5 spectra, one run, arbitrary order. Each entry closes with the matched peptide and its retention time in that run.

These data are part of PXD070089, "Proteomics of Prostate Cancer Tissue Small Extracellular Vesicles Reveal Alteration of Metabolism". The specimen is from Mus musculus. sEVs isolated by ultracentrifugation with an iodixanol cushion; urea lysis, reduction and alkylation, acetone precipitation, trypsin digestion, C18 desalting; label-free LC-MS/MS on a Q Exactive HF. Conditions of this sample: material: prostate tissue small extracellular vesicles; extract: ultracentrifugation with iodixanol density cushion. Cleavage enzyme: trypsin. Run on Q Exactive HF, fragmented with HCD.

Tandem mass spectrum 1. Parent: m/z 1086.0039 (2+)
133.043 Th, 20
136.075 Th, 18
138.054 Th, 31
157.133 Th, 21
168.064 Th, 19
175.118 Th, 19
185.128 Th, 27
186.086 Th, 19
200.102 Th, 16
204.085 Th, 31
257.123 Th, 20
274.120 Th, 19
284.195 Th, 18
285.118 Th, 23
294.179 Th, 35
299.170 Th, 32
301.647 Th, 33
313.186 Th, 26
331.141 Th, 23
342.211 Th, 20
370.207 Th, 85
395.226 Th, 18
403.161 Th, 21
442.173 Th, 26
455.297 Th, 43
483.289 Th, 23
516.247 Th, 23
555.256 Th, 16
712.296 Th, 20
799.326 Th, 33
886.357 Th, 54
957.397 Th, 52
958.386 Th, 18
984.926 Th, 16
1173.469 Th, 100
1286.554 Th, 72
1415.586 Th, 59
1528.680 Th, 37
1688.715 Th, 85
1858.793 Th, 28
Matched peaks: 294.179 (y2 +FK), 712.296 (y5 +C(cam)EE), 799.326 (y6 +S), 886.357 (y7 +S), 957.397 (y8 +A), 1173.469 (y10 +SE), 1286.554 (y11 +L), 1415.586 (y12 +E), 1528.680 (y13 +L), 1688.715 (y14 +C(cam)), 185.128 (b2 +LA), 313.186 (b3 +Q), 370.207 (b4 +G), 483.289 (b5 +I), 984.926 (y17-H2O++), 157.133 (a2), 342.211 (a4), 455.297 (a5), 186.086 (int(QG)), 200.102 (int(AQ)), 257.123 (int(AQG)), 274.120 (int(IC(cam))), 299.170 (int(QGI)), 331.141 (int(GIC(cam))), 403.161 (int(C(cam)LE)), 516.247 (int(IC(cam)LE)), 133.043 (C(cam) immonium)
Best candidate: LAQGIC(cam)LELSEASSC(cam)EEFK
Estimated probability: 99%
Also possible: nothing close
tR = 45.7 min

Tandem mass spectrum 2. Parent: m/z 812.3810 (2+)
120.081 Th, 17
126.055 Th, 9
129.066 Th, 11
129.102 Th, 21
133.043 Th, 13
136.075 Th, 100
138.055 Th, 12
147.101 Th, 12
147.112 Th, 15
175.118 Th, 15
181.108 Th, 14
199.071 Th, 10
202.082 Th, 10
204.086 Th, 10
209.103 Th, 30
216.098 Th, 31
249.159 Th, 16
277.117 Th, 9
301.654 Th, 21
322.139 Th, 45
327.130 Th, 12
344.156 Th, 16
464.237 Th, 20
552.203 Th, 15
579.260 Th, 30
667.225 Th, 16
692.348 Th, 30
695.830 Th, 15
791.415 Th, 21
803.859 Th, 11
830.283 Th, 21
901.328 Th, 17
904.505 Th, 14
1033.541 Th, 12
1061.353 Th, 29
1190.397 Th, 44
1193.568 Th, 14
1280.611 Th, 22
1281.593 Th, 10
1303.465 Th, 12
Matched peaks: 147.112 (y1 +K), 464.237 (y4 +STE), 579.260 (y5 +D), 692.348 (y6 +I), 791.415 (y7 +V), 904.505 (y8 +L), 1033.541 (y9 +E), 1193.568 (y10 +C(cam)), 1280.611 (y11 +S), 216.098 (b2 +TN), 344.156 (b3 +Q), 129.102 (y1-H2O), 695.830 (y12-H2O++), 199.071 (b2-NH3), 327.130 (b3-NH3), 803.859 (p-NH3++), 133.043 (C(cam) immonium)
Best candidate: TNQSC(cam)ELVIDSTEK
Estimated probability: 99%
Also possible: nothing close
tR = 25.8 min

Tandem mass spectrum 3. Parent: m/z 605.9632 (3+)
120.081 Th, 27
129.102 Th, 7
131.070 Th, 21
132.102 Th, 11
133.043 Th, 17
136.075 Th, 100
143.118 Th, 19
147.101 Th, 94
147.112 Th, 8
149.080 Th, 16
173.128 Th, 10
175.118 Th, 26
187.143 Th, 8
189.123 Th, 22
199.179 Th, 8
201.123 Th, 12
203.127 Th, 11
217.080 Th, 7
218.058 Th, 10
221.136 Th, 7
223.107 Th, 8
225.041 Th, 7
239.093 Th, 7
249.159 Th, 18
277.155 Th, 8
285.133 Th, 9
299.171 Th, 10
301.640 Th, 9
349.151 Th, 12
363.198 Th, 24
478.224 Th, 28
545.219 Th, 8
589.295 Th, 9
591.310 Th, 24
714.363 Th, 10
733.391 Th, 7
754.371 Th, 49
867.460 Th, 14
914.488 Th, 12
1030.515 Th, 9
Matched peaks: 175.118 (y1 +R), 363.198 (y3 +ST), 478.224 (y4 +D), 591.310 (y5 +L), 754.371 (y6 +Y), 867.460 (y7 +L), 1030.515 (y8 +Y), 545.219 (b6), 299.171 (int(GLQ)), 136.075 (Y immonium)
Best candidate: ASEEAGLQYLYLDSTR
Estimated probability: 99%
Also possible: nothing close
tR = 45.2 min

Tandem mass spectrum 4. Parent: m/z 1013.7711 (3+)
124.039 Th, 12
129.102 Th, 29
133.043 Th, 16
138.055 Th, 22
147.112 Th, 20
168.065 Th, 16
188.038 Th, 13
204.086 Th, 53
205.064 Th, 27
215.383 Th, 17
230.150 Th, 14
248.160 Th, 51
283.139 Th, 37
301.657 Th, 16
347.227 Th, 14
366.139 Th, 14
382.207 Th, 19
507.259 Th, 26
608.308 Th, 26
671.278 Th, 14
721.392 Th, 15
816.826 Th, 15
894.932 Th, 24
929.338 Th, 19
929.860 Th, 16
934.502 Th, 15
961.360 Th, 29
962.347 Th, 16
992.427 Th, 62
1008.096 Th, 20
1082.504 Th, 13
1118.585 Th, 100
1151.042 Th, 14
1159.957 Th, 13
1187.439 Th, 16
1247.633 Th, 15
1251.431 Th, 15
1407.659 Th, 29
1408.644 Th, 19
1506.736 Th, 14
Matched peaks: 147.112 (y1 +K), 248.160 (y2 +T), 347.227 (y3 +V), 507.259 (y4 +C(cam)), 608.308 (y5 +T), 721.392 (y6 +L), 934.502 (y9 +GGV), 1118.585 (y11 +PS), 1247.633 (y12 +E), 1407.659 (y13 +C(cam)), 1506.736 (y14 +V), 894.932 (y17++ +PGQ), 1082.504 (y20++ +SC(cam)K), 1151.042 (y21++ +H), 205.064 (b2 +GM(ox)), 1251.431 (b10), 816.826 (b14++), 961.360 (b16++ +C(cam)E), 1159.957 (b21++), 129.102 (y1-H2O), 230.150 (y2-H2O), 1187.439 (b10-CH4SO), 1008.096 (p-NH3+++), 283.139 (int(PGQ)), 382.207 (int(PGQV)), 671.278 (int(PGQVC(cam)E)), 133.043 (C(cam) immonium)
Best candidate: GM(ox)MC(cam)QDHSC(cam)KPGQVC(cam)EPSGGVLTC(cam)VTK
Estimated probability: 95%
Also possible: nothing close
tR = 24.2 min

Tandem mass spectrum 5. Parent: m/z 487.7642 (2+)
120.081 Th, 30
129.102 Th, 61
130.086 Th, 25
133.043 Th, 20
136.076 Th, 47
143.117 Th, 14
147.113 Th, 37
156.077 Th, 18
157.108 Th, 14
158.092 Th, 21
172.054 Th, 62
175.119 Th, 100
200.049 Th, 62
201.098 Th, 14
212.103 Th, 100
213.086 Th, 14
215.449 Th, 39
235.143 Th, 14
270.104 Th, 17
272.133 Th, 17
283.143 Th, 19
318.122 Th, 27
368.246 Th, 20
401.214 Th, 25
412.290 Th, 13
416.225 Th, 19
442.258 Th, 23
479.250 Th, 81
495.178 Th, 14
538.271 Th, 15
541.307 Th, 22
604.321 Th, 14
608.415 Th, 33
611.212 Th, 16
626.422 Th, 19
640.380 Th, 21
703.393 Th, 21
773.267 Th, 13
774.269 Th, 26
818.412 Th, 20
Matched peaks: 175.119 (y1 +R), 604.321 (y5), 703.393 (y6 +V), 818.412 (y7 +D), 272.133 (b2 +RD), 541.307 (b5 +VAV), 640.380 (b6 +V), 157.108 (y1-H2O), 158.092 (y1-NH3), 318.122 (y2-NH3), 479.250 (p-NH3++), 133.043 (C(cam) immonium)
Best candidate: RDVAVVC(cam)R
Estimated probability: 99%
Also possible: nothing close
tR = 9.6 min